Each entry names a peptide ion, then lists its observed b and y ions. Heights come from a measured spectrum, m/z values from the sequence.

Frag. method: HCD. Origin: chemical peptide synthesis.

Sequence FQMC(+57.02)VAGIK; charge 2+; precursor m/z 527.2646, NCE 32
147.113 / 11.00 y1
260.197 / 3.00 y2
276.134 / 42.99 b2
317.218 / 16.00 y3
324.181 / 2.00 y6++
388.255 / 22.00 y4
389.701 / 2.00 y7++
407.175 / 2.00 b3
453.730 / 2.00 y8++
487.324 / 12.00 y5
647.354 / 30.00 y6
778.395 / 100.00 y7
906.454 / 9.00 y8

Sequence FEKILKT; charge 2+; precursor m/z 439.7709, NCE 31
120.066 / 72.02 y1
248.160 / 54.00 y2
277.118 / 48.00 b2
301.715 / 9.00 y5++
361.245 / 31.01 y3
366.237 / 5.00 y6++
380.242 / 11.00 b6++
405.213 / 33.01 b3
474.329 / 22.00 y4
518.297 / 100.00 b4
602.424 / 79.00 y5
631.381 / 48.00 b5
731.466 / 36.01 y6

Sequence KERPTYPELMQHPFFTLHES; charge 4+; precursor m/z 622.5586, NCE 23
106.050 / 6.85 y1
235.092 / 2.74 y2
388.208 / 5.48 b6++
436.735 / 1.37 b7++
489.240 / 16.44 y8++
501.256 / 4.11 b8++
504.254 / 5.48 b12+++
557.798 / 4.11 b9++
571.608 / 16.44 y14+++
585.628 / 4.11 b14+++
586.283 / 2.74 y5
623.318 / 100.00 b10++
687.348 / 6.85 b11++
733.352 / 5.48 y6
743.861 / 4.11 y12++
744.030 / 1.37 y18+++
751.714 / 4.11 b18+++
755.877 / 17.81 b12++
775.410 / 10.96 b6
787.044 / 6.85 y19+++
856.909 / 6.85 y14++
977.473 / 4.11 y8

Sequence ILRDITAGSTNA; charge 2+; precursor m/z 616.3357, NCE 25
204.098 / 89.99 y2
227.175 / 9.00 b2
305.146 / 33.01 y3
383.277 / 8.00 b3
392.178 / 9.00 y4
392.240 / 3.00 b7++
420.751 / 13.00 b8++
449.199 / 20.00 y5
464.267 / 26.00 b9++
498.303 / 6.00 b4
514.790 / 21.00 b10++
520.236 / 16.00 y6
571.812 / 35.01 b11++
611.388 / 50.98 b5
621.284 / 14.00 y7
712.435 / 54.00 b6
783.472 / 87.99 b7
840.494 / 68.99 b8
927.526 / 79.98 b9
1005.496 / 12.00 y10
1028.573 / 100.00 b10

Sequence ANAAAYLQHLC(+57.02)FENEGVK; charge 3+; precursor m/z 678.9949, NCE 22
147.113 / 1.00 y1
186.087 / 50.00 b2
257.124 / 42.99 b3
303.203 / 2.00 y3
328.162 / 18.99 b4
399.199 / 8.00 b5
546.288 / 1.00 y5
548.261 / 1.00 y9++
562.262 / 2.00 b6
616.790 / 6.00 y10++
675.346 / 2.00 b7
680.819 / 8.00 y11++
737.361 / 21.00 y12++
818.893 / 62.01 y13++
822.399 / 2.00 y7
854.412 / 100.00 y14++
889.930 / 64.99 y15++
925.449 / 54.98 y16++
982.430 / 4.00 y8
1095.514 / 2.00 y9
1232.573 / 2.00 y10

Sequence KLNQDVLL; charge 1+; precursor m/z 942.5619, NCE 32
242.186 / 7.00 b2
245.186 / 4.00 y2
356.229 / 21.00 b3
484.288 / 18.01 b4
587.340 / 8.00 y5
599.315 / 100.00 b5
698.383 / 95.02 b6
811.467 / 77.98 b7

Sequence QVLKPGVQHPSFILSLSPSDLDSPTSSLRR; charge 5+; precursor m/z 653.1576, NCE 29
175.119 / 4.00 y1
228.134 / 5.00 b2
341.218 / 4.00 b3
408.738 / 1.00 y7++
452.254 / 21.00 y8++
477.579 / 41.99 y13+++
506.590 / 8.00 y14+++
509.767 / 7.00 y9++
544.647 / 2.00 b15+++
566.309 / 16.00 y10++
586.333 / 2.00 b11++
611.352 / 3.00 b17+++
623.823 / 12.00 y11++
659.867 / 8.00 b12++
667.339 / 28.00 y12++
715.865 / 100.00 y13++
759.381 / 37.01 y14++
772.951 / 10.00 b14++
815.923 / 7.00 y15++
816.469 / 21.00 y7
859.439 / 13.00 y16++
873.009 / 4.00 b16++
903.501 / 5.00 y8
915.981 / 2.00 y17++
987.573 / 2.00 b9

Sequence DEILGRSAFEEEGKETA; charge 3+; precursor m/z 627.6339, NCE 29
191.103 / 9.00 y2
245.077 / 100.00 b2
320.145 / 2.00 y3
358.161 / 37.01 b3
386.203 / 4.00 b7++
448.240 / 4.00 y4
471.245 / 4.00 b4
505.262 / 21.00 y5
634.304 / 13.00 y6
677.318 / 4.00 y12++
705.828 / 52.98 y13++
762.370 / 83.98 y14++
763.347 / 23.00 y7
818.912 / 45.00 y15++
842.437 / 18.01 b8
845.900 / 5.00 b15++
892.389 / 9.00 y8
896.423 / 6.00 b16++
989.505 / 11.00 b9
1039.458 / 4.00 y9
1118.548 / 6.00 b10

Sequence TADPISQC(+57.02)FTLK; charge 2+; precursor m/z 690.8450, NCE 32
147.113 / 8.00 y1
173.092 / 28.00 b2
260.197 / 4.00 y2
288.119 / 24.00 b3
361.245 / 7.00 y3
385.172 / 7.00 b4
498.256 / 3.00 b5
508.313 / 8.00 y4
547.289 / 43.99 y9++
604.803 / 5.00 y10++
668.344 / 16.00 y5
796.402 / 11.00 y6
883.434 / 100.00 y7
996.518 / 23.00 y8
1093.571 / 54.00 y9
1208.598 / 20.00 y10

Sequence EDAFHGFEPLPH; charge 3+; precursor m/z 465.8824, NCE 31
156.077 / 45.00 y1
232.137 / 25.00 y4++
245.077 / 3.00 b2
253.130 / 100.00 y2
366.214 / 7.00 y3
463.266 / 25.00 y4
467.233 / 5.00 y8++
540.767 / 2.00 y9++
576.285 / 4.00 y10++
633.799 / 2.00 y11++
796.399 / 6.00 y7
804.331 / 2.00 b7